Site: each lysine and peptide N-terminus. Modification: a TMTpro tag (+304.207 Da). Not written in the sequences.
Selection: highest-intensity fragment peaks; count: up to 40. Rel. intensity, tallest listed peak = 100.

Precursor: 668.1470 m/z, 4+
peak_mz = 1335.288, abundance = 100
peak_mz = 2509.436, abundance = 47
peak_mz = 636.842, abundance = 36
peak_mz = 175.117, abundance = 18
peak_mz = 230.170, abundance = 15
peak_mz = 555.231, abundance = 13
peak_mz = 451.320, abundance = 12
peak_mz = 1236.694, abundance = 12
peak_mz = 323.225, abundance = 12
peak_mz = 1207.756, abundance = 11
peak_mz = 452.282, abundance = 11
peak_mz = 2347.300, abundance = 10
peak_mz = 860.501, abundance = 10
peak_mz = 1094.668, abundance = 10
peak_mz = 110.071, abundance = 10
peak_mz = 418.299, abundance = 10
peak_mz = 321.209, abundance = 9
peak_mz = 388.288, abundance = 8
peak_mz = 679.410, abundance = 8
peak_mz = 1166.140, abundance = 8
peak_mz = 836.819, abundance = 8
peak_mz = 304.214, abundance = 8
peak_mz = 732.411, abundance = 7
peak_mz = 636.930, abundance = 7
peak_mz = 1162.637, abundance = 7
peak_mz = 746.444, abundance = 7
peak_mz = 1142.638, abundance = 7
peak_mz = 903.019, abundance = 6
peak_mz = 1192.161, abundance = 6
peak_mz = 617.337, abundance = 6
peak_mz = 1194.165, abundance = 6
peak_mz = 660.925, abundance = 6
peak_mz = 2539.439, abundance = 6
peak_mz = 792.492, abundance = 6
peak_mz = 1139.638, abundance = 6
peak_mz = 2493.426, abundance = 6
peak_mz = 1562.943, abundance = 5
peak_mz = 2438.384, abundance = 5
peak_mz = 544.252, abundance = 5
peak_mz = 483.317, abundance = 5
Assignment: EKVELLNQLEEEKR
P(correct): 0.90
Monoisotopic mass: 2668.5581 Da
Precursor mass error: +0.3 ppm
Intensity explained: 33%
Cleavages seen: 7 of 13
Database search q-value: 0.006
Protein: CAP-Gly domain-containing linker protein 1 (Clip1, Q922J3)
Protein's organism: Mus musculus
Observed mass: 2668.559 Da
Fragment ions:
175.117  y1
304.214  y2 2+
483.317  b3 2+
660.925  b6 2+
1094.668  b4
1207.756  b5
1335.288  precursor 2+
1562.943  b8

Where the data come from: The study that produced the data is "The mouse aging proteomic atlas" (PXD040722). The sample analysed here came from Mus musculus. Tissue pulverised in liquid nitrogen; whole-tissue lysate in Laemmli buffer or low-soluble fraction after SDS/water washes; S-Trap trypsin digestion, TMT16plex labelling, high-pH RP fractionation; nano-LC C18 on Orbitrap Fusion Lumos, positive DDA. Proteins were subjected to digestion with trypsin. Instrument used: Orbitrap Fusion Lumos.